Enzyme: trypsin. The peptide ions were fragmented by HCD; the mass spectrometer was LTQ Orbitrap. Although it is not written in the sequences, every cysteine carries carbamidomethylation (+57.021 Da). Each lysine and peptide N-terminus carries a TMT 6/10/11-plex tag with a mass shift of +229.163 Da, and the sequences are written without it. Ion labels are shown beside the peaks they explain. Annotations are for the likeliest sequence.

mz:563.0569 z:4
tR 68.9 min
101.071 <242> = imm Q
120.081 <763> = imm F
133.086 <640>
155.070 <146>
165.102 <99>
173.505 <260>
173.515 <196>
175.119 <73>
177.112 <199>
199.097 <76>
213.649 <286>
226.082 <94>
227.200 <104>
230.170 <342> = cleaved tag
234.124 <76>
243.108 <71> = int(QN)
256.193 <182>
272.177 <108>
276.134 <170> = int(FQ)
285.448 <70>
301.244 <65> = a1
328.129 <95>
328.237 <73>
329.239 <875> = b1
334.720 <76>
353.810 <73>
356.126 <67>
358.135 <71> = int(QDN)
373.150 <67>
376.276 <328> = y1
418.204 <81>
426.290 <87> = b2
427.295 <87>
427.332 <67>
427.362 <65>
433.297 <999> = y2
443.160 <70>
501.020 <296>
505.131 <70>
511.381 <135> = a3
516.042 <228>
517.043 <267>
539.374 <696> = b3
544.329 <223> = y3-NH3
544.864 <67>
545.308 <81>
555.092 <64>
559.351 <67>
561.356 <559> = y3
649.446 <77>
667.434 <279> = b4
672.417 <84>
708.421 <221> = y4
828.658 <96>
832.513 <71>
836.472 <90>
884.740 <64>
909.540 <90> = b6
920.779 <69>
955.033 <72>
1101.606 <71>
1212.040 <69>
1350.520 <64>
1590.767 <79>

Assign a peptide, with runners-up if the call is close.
{"VPLQQNFQDNQFQGK": "99%"}

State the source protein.
Neutrophil gelatinase-associated lipocalin (LCN2, P80188), residues 36 to 50.

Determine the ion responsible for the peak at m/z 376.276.
It is y1 at m/z 376.276: the last residue (K), charge 1+.

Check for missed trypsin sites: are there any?
Missed sites: 0.

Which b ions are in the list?
b1, b2, b3, b4 and b6.